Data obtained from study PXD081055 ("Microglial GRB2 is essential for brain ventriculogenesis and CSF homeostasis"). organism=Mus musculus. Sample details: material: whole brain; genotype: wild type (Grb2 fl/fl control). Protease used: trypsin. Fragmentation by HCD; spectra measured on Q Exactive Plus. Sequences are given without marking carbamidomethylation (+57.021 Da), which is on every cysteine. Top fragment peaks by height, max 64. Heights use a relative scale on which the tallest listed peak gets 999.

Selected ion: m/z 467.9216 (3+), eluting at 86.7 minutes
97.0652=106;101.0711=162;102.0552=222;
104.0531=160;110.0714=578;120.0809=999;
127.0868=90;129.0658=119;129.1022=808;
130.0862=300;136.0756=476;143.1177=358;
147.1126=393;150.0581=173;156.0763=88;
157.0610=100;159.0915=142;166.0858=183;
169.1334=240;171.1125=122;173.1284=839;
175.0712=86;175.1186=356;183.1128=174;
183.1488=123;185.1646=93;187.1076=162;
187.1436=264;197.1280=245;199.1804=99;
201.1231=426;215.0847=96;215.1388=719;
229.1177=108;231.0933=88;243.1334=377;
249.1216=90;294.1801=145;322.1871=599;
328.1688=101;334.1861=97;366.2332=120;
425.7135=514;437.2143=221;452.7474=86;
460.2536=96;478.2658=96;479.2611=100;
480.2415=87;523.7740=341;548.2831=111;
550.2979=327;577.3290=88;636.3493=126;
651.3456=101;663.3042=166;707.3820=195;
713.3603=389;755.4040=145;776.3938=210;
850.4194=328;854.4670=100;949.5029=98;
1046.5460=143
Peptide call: IEIPVHYAGQFK
Reliability: 0.99
Calculated monoisotopic mass: 1400.7452 Da; Error: -1.6 ppm; Explained intensity: 52%; Bond coverage: 8 of 11; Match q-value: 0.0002; Taxon: Mus musculus; Observed mass: 1400.743 Da
Matched peaks:
101.0711: imm(Q)
102.0552: imm(E)
110.0714: imm(H)
120.0809: imm(F)
129.0658: int AG
129.1022: y_1-H2O+
130.0862: y_1-NH3+
136.0756: imm(Y)
147.1126: y_1+
169.1334: int PV-CO
197.1280: int PV
215.1388: a_2+
243.1334: b_2+
294.1801: y_2+
334.1861: int PVH
425.7135: y_7++
479.2611: y_4+
523.7740: y_9++
550.2979: y_5+
713.3603: y_6+
850.4194: y_7+
1046.5460: y_9+